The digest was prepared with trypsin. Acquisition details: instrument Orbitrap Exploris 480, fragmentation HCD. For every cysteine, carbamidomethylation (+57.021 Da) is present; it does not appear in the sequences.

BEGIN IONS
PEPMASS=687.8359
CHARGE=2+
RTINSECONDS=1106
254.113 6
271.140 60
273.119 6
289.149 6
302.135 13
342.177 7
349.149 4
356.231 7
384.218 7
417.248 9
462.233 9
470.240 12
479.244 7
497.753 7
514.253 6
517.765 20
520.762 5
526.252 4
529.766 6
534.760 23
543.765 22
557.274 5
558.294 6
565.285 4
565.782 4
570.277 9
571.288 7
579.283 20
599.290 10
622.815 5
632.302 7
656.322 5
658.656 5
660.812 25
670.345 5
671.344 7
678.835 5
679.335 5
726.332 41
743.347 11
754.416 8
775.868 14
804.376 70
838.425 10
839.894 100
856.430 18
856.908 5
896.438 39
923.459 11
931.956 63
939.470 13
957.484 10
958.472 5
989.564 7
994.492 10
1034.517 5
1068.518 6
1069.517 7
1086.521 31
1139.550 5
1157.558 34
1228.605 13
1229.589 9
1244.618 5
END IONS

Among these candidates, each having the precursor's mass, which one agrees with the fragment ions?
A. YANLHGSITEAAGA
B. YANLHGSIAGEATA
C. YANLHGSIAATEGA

YANLHGSITEAAGA, choice A.

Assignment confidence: firm
Matched peaks: 289.149 y4, 349.149 b3 +YAN, 462.233 b4 +L, 599.290 b5 +H, 656.322 b6 +G, 743.347 b7 +S, 856.430 b8 +I, 957.484 b9 +T, 479.244 b9++, 1086.521 b10 +E, 543.765 b10++, 1157.558 b11 +A, 579.283 b11++, 1228.605 b12 +A, 271.140 y4-H2O, 838.425 b8-H2O, 939.470 b9-H2O, 470.240 b9-H2O++, 1068.518 b10-H2O, 534.760 b10-H2O++, 1139.550 b11-H2O, 570.277 b11-H2O++, 678.835 p-H2O++, 302.135 internal-TEA, 679.335 p-H2O++ isotope, 1069.517 b10-H2O isotope